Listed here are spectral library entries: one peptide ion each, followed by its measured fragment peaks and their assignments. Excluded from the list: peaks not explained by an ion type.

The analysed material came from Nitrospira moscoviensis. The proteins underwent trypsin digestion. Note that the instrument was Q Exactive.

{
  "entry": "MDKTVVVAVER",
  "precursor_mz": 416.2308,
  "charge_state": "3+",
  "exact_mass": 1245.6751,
  "msms": {"102.055": [5, "E immonium"], "104.053": [26, "M immonium"], "112.087": [10, "R-NH3 immonium"], "143.118": [17, "int(VA-CO)"], "158.091": [8, "y1-NH3"], "171.112": [16, "int(VA)"], "173.128": [6, "int(TV-CO)"], "175.118": [100, "y1"], "201.122": [10, "int(TV)"], "229.117": [5, "int(VE)"], "244.128": [7, "int(DK)"], "286.150": [5, "y2-H2O"], "287.133": [16, "y2-NH3"], "304.160": [23, "y2"], "375.168": [6, "b3"], "403.228": [34, "y3"], "428.283": [4, "int(KTVV)"], "457.235": [4, "y4-NH3"], "458.204": [6, "b4-H2O"], "474.266": [77, "y4"], "476.212": [5, "b4"], "557.271": [10, "b5-H2O"], "573.333": [44, "y5"], "575.281": [13, "b5"], "672.395": [5, "y6"], "674.350": [9, "b6"]}
}
Match probability: 0.99

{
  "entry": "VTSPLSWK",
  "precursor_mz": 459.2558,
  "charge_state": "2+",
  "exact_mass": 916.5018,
  "msms": {"70.066": [13, "P immonium"], "72.081": [100, "V immonium"], "74.060": [5, "T immonium"], "84.081": [11, "K-NH3 immonium"], "86.097": [16, "L/I immonium"], "101.107": [1, "K immonium"], "129.102": [13, "y1-H2O"], "130.085": [6, "y1-NH3"], "147.112": [14, "y1"], "157.096": [5, "int(SP-CO)"], "159.091": [8, "W immonium"], "173.128": [32, "a2"], "183.112": [16, "b2-H2O"], "183.148": [3, "int(PL-CO)"], "185.091": [5, "int(SP)"], "201.122": [15, "b2"], "211.143": [4, "int(PL)"], "246.122": [2, "int(SW-CO)"], "270.143": [5, "b3-H2O"], "274.116": [3, "int(SW)"], "280.164": [7, "int(SPL-H2O)"], "298.176": [8, "int(SPL)"], "315.682": [12, "y5²⁺"], "333.190": [11, "y2"], "350.193": [3, "y6-H2O²⁺"], "367.197": [3, "b4-H2O"], "385.206": [4, "b4"], "420.222": [15, "y3"], "533.306": [6, "y4"], "630.358": [14, "y5"], "717.389": [12, "y6"], "818.434": [6, "y7"]}
}
Match probability: 0.99

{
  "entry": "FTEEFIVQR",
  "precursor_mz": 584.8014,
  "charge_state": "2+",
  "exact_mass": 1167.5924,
  "msms": {"84.045": [7, "E-H2O immonium"], "86.097": [58, "L/I immonium"], "101.071": [6, "Q immonium"], "102.055": [11, "E immonium"], "112.087": [7, "R-NH3 immonium"], "120.080": [100, "F immonium"], "175.118": [28, "y1"], "221.128": [20, "a2"], "231.113": [19, "b2-H2O"], "249.123": [11, "b2"], "385.219": [11, "y3-NH3"], "402.242": [11, "y3"], "515.327": [16, "y4"], "662.389": [10, "y5"], "791.435": [13, "y6"], "920.467": [19, "y7"]}
}
Match probability: 0.99